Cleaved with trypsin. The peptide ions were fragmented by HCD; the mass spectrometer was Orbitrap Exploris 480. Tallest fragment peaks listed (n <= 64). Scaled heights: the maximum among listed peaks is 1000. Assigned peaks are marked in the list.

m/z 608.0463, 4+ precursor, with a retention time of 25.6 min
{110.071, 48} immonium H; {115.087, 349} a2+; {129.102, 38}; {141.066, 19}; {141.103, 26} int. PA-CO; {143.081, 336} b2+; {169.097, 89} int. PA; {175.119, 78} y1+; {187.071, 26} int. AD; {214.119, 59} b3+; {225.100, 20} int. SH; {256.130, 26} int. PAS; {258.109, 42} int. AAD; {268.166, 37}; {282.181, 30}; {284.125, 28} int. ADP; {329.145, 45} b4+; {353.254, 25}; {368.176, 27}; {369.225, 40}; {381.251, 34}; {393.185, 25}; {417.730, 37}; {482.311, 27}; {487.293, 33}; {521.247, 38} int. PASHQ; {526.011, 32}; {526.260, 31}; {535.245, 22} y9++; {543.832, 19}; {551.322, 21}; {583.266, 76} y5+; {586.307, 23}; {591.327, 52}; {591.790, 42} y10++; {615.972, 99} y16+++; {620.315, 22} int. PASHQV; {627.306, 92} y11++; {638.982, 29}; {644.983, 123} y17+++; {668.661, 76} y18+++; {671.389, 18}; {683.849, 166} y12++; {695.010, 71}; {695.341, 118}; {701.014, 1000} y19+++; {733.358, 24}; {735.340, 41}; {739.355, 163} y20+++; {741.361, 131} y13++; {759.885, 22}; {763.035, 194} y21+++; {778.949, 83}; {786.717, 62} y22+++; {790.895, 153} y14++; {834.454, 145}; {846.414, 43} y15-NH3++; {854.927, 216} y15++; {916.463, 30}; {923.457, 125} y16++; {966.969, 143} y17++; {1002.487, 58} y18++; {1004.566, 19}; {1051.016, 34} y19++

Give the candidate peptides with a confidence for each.
AAADPASHQVDIALTRNDGTCFR
Posterior probability: 0.99
Other possibilities: none close

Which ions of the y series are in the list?
y1, y5, y9, y10, y11, y12, y13, y14, y15, y16, y17, y18, y19, y20, y21 and y22.